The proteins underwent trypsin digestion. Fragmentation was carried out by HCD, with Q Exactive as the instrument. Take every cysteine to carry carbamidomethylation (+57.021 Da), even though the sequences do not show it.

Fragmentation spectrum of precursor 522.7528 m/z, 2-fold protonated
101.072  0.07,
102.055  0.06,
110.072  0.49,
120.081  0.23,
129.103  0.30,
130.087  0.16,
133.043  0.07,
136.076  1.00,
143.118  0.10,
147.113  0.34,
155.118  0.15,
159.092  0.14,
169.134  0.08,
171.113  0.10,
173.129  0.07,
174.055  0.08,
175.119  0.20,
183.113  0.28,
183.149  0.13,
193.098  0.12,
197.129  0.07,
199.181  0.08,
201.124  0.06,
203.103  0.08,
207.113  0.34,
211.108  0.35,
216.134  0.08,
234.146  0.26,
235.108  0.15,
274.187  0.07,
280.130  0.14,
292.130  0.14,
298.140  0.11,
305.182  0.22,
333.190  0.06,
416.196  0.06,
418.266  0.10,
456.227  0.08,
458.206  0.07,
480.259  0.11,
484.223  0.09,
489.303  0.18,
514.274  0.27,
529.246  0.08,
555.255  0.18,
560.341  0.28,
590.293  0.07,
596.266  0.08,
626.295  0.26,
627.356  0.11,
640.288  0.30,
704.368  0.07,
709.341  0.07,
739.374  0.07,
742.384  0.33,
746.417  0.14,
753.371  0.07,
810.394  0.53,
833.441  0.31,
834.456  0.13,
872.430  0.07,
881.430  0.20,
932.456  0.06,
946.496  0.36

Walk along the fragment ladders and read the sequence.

A precursor at m/z 522.7528 with charge 2+ means a neutral mass of 1043.491 Da.

Starting from water plus a proton (19.018), the y series reads from the C-terminus:
y1 175.119: +156.101 = R
y3 333.190: +158.071 = a gap, perhaps A + S, or G + T
y4 480.259: +147.069 = F
y5 640.288: +160.029 = C(+57.02)
y6 753.371: +113.083 = L/I
y7 810.394: +57.023 = G
y8 881.430: +71.036 = A
How far from the last y ion to MH+? 163.07 = Y

The b series goes from the N-terminus, and its starting value is a proton (1.007):
b2 235.108: +234.101 = a gap, perhaps A + Y, or F + S, or H + P
b3 292.130: +57.022 = G

So far the sequence reads YAGLCF[gap 158.071]R, with masses in place of the unread parts. Each L may be isoleucine.

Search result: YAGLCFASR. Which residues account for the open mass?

AS accounts for the 158.071 gap (calc. 158.069).
Whole peptide: calculated 1043.486 Da, measured 1043.491.

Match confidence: 99%
What each peak is: imm Y (136.076), y7 (810.394), a2 (207.113), y5 (640.288), imm F (120.081), y1 (175.119), y8 (881.430), b2 (235.108), b3 (292.130), y4 (480.259), y6 (753.371), imm C(cam) (133.043), y3 (333.190)